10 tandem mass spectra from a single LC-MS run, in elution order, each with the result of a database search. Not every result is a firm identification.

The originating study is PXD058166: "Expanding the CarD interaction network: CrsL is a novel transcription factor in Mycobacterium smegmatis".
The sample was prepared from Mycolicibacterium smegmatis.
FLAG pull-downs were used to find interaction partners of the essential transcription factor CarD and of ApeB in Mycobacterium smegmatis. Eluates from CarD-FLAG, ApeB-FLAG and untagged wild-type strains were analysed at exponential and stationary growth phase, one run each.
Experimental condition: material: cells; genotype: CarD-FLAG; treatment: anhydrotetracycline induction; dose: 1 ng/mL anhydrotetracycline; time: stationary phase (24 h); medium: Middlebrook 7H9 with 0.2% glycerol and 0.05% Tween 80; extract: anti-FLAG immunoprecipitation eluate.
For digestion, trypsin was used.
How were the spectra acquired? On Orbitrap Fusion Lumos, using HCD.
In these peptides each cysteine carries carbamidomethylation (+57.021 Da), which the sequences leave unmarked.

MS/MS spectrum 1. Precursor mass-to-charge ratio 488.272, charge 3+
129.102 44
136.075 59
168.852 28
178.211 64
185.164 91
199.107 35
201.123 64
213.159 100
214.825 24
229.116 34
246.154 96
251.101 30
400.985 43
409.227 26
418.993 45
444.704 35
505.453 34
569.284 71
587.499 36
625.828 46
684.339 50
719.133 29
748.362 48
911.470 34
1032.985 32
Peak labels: y2 +AR 246.154 | y6 684.339 | y8 +QV 911.470 | y10++ +PE 569.284 | y11++ +L 625.828 | b2 +VL 213.159 | a2 185.164
Best hit: VLLPEQVSHVDAR
Conf.: 90%
Runners-up: -
Monoisotopic mass: 1461.7940 Da | Explained intensity: 41% | Backbone bonds with an ion: 5 of 12 | Protein's organism: Mycolicibacterium smegmatis | Order taken from the database: V1-L2, P4-E5, Q6-V7, S8-D11, A12-R13

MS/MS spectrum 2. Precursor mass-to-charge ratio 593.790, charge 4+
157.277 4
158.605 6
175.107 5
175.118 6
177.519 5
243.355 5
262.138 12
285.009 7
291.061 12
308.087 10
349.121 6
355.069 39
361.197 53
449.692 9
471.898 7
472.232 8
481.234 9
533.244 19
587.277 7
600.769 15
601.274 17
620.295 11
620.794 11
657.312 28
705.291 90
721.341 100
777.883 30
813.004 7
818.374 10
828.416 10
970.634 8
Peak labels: y1 +R 175.118 | y2 +W 361.197 | y4 +GD 533.244 | y6 +GD 705.291 | y7 +L 818.374 | b10++ 600.769 | b11++ +L 657.312 | b12++ +Q 721.341 | b12+++ 481.234 | b13++ +L 777.883 | a2 175.107 | b10++ isotope 601.274
Best hit: TTVEQHHTHELQLLGDGDWR
Conf.: 90%
Runners-up: -
Monoisotopic mass: 2371.1305 Da | Explained intensity: 68% | Backbone bonds with an ion: 8 of 19 | Protein's organism: Mycolicibacterium smegmatis | Order taken from the database: T1-E10, G15-D16, G17-D18

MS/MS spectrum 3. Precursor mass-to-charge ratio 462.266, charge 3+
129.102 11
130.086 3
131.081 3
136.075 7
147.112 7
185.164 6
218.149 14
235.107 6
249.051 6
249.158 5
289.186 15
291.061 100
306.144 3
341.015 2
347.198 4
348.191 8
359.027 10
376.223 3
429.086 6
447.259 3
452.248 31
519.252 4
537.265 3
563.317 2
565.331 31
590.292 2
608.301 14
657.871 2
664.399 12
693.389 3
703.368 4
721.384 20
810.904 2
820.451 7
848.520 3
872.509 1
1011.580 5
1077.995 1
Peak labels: y1 +K 147.112 | y2 +A 218.149 | y3 +A 289.186 | y4 +Y 452.248 | y5 +I 565.331 | y6 +V 664.399 | y8 +AL 848.520 | y9 +Y 1011.580 | b5 537.265 | b6 +A 608.301 | b7 +L 721.384 | b8 +V 820.451 | y1-H2O 129.102 | y1-NH3 130.086 | b5-H2O 519.252 | b6-H2O 590.292 | b7-H2O 703.368 | a2 131.081 | a7 693.389 | internal-YA 235.107 | internal-YAA 306.144 | internal-YAL 348.191 | internal-VIY 376.223 | internal-YALV 447.259 | imm(Y) 136.075
Best hit: ASSKYALVIYAAK
Conf.: 99%
Runners-up: -
Monoisotopic mass: 1383.7762 Da | Explained intensity: 60% | Backbone bonds with an ion: 9 of 12 | Protein's organism: Mycolicibacterium smegmatis | Order taken from the database: A1-K4

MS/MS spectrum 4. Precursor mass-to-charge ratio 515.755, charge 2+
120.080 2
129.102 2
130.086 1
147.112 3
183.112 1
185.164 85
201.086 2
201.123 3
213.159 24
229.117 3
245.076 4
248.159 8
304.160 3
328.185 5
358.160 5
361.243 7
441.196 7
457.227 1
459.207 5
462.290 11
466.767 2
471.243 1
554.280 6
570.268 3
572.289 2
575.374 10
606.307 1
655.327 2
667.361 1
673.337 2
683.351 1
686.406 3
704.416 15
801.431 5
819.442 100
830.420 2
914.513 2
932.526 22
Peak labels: y4 570.268 | y5 +I 683.351 | y6 +F 830.420 | b2 +AE 201.086 | imm(F) 120.080
Best hit: AEFIYTMR
Conf.: 90%
Runners-up: -
Monoisotopic mass: 1029.4954 Da | Explained intensity: 3% | Backbone bonds with an ion: 3 of 7 | Protein's organism: Mycolicibacterium smegmatis | Order taken from the database: A1-E2, Y5-R8
Further peaks fit a co-eluting peptide: VLDELTLTK, 2+, precursor 516.30. Ions: y1 147.112 | b2 213.159 | y2 248.159 | b3 328.185 | y3 361.243 | b4 457.227 | y4 462.290 | y5 575.374 | y6 704.416 | y7 819.442 | y8 932.526

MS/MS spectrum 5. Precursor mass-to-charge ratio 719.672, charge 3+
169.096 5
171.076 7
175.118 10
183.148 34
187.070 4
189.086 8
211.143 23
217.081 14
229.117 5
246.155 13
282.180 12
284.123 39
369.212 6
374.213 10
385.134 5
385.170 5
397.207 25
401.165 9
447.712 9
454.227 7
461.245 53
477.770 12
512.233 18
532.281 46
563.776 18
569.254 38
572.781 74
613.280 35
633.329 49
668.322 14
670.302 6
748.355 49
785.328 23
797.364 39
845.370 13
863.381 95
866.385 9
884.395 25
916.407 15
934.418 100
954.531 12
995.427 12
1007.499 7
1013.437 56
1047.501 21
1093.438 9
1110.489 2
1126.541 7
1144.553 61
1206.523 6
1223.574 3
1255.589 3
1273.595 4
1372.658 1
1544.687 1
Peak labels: y1 +R 175.118 | y2 +A 246.155 | y3 +Q 374.213 | y4 +S 461.245 | y5 +A 532.281 | y6 +T 633.329 | y7 +D 748.355 | y8 +D 863.381 | y9 +A 934.418 | y10 +L 1047.501 | y11 +P 1144.553 | y11++ 572.781 | y12 +E 1273.595 | y13 +V 1372.658 | b2 +TD 217.081 | b4 +PA 385.170 | b6 +DL 613.280 | b7 +G 670.302 | b8 +D 785.328 | b9 +V 884.395 | b10 +E 1013.437 | b11 +P 1110.489 | b12 +L 1223.574 | y8-H2O 845.370 | y9-H2O 916.407 | y11-H2O 1126.541 | y11-H2O++ 563.776 | y12-H2O 1255.589 | b9-H2O 866.385 | b10-H2O 995.427 | a2 189.086 | internal-PA 169.096 | internal-PL-CO 183.148 | internal-AD 187.070 | internal-PL 211.143 | internal-DL 229.117 | internal-PLA 282.180 | internal-DPA 284.123 | internal-PADL 397.207 | internal-DLGD 401.165 | internal-PADLG 454.227 | internal-PLADD 512.233 | internal-PADLGD 569.254
Best hit: TDPADLGDVEPLADDTASQAR
Conf.: 99%
Runners-up: -
Monoisotopic mass: 2155.9869 Da | Explained intensity: 89% | Backbone bonds with an ion: 17 of 20 | Protein's organism: Mycolicibacterium smegmatis | Order taken from the database: T1-D2, P3-A4, D5-L6

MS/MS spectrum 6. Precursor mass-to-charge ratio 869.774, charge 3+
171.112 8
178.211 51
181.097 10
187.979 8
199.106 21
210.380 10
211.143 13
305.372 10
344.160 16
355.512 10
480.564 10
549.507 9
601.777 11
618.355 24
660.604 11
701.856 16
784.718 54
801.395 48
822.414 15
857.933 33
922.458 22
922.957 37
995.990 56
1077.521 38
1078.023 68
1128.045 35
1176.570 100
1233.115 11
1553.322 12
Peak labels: y6 618.355 | y15++ 801.395 | y16++ +I 857.933 | y17++ +E 922.458 | y18++ +F 995.990 | y19++ +Y 1077.521 | y20++ +T 1128.045 | y21++ +P 1176.570 | y21+++ 784.718 | y22++ +L 1233.115 | y22+++ 822.414 | internal-PT-CO 171.112 | internal-PT-H2O 181.097 | internal-PT 199.106 | internal-LP 211.143 | y17++ isotope 922.957 | y19++ isotope 1078.023
Best hit: AALPTYFEIAERPEAQSDVGSLSR
Conf.: 90%
Runners-up: -
Monoisotopic mass: 2606.2976 Da | Explained intensity: 77% | Backbone bonds with an ion: 9 of 23 | Protein's organism: Mycolicibacterium smegmatis | Order taken from the database: A10-D18, V19-R24

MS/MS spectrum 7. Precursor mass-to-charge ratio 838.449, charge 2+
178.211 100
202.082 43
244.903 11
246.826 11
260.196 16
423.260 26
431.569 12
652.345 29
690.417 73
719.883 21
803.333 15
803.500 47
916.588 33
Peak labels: y2 +LK 260.196 | y3 +Y 423.260 | y6 +PAV 690.417 | y7 +I 803.500 | y8 +I 916.588 | b2 +SN 202.082
Best hit: SNVDTDQIIPAVYLK
Conf.: 90%
Runners-up: -
Monoisotopic mass: 1674.8829 Da | Explained intensity: 54% | Backbone bonds with an ion: 6 of 14 | Protein's organism: Mycolicibacterium smegmatis | Order taken from the database: S1-N2, V3-Q7, P10-V12, L14-K15

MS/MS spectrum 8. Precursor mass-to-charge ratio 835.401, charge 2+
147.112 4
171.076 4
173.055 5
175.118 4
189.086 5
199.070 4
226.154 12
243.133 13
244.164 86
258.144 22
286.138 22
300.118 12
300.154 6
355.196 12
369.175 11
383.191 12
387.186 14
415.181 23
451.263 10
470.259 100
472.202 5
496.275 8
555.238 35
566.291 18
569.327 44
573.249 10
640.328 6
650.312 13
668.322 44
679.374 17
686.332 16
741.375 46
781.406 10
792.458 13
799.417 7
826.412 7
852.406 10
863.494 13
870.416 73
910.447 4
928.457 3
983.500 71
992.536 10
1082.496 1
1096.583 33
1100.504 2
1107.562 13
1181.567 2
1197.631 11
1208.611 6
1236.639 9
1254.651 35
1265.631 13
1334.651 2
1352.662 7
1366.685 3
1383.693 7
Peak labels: y1 +R 175.118 | y3 +IY 451.263 | y4 +D 566.291 | y5 +L 679.374 | y6 +L 792.458 | y7 +A 863.494 | y8 +E 992.536 | y9 +D 1107.562 | y10 +T 1208.611 | y11 +G 1265.631 | y12 +S 1352.662 | y12-H2O 1334.651 | y12-NH3++ 668.322 | b2-H2O 199.070 | b3-H2O 300.118 | a2 189.086
Best hit: DTTSGTDEALLDIYR
Conf.: 99%
Runners-up: -
Monoisotopic mass: 1668.7843 Da | Explained intensity: 19% | Backbone bonds with an ion: 11 of 14 | Protein's organism: Mycolicibacterium smegmatis | Order taken from the database: D1-T3, I13-Y14

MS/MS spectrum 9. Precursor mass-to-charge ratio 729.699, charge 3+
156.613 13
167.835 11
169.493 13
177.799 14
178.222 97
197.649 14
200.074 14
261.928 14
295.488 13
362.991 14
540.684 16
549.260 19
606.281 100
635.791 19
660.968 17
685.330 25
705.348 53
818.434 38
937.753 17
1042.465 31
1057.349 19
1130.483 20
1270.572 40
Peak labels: y5 549.260 | y6 +G 606.281 | y7 +V 705.348 | y8 +I 818.434 | b11 1042.465 | b13 +VE 1270.572
Best hit: LPDGASASIDDVEVIVGSATDR
Conf.: 90%
Runners-up: -
Monoisotopic mass: 2186.0703 Da | Explained intensity: 44% | Backbone bonds with an ion: 6 of 21 | Protein's organism: Mycolicibacterium smegmatis | Order taken from the database: L1-D11, V12-E13, S18-R22

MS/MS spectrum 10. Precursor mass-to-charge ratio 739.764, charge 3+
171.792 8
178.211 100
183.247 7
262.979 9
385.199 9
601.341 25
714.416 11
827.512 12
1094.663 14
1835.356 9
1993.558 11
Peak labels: y6 601.341 | y7 +L 714.416 | y8 +I 827.512 | y11 +PGI 1094.663
Best hit: GIPLPAFGDAIAPGIILAQGIGR
Conf.: 60%
Runners-up: none of these - 40%